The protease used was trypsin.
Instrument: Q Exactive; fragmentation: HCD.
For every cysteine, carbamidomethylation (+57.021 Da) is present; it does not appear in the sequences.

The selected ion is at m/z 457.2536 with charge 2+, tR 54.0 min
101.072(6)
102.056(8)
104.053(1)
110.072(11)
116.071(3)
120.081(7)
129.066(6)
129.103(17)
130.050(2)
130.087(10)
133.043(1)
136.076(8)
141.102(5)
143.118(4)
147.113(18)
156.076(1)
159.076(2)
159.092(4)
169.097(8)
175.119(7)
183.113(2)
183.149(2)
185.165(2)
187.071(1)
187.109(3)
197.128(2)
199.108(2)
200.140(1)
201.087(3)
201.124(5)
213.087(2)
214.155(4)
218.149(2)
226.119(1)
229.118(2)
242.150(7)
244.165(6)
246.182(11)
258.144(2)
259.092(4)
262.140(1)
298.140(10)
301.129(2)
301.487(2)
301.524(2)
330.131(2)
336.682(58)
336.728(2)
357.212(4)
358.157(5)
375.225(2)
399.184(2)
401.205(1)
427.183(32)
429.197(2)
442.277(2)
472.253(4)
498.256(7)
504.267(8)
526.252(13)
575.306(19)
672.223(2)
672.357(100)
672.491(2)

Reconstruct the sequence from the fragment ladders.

The precursor ion (m/z 457.2536, charge 2+) has a neutral mass of 912.493 Da.

y series read C-terminus first; origin at water plus a proton (19.018):
y1 147.113: +128.095 = K
y2 246.182: +99.069 = V
y3 375.225: +129.043 = E
y4 504.267: +129.042 = E
y5 575.306: +71.039 = A
y6 672.357: +97.051 = P
Final y -> MH+: 241.14 = possibly L/I + Q (order not shown)

b ions, from the N-terminus, starting at a proton (1.007):
b ion 129.066: +128.059 = possibly Q, or A + G (order not shown)
b ion 242.150: +113.084 = L/I

These singly charged ions give only part of the sequence: (128.059 Da)LPAEEVK. Any L could be I.

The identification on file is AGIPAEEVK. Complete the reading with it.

AG accounts for the 128.059 gap (calc. 128.059).
Calculated mass 912.492 Da; observed 912.493 Da.

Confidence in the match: 99%
Peaks accounted for:
* 101.072 = a2
* 102.056 = immonium E
* 129.066 = b2
* 129.103 = y1-H2O
* 130.087 = y1-NH3
* 141.102 = internal PA-CO
* 147.113 = y1
* 169.097 = internal PA
* 201.087 = internal AE
* 201.124 = internal EV-CO
* 214.155 = a3
* 229.118 = internal EV
* 242.150 = b3
* 246.182 = y2
* 259.092 = internal EE
* 298.140 = internal PAE
* 330.131 = internal AEE
* 336.682 = y6^2
* 357.212 = y3-H2O
* 375.225 = y3
* 427.183 = internal PAEE
* 429.197 = internal AEEV
* 504.267 = y4
* 526.252 = internal PAEEV
* 575.306 = y5
* 672.357 = y6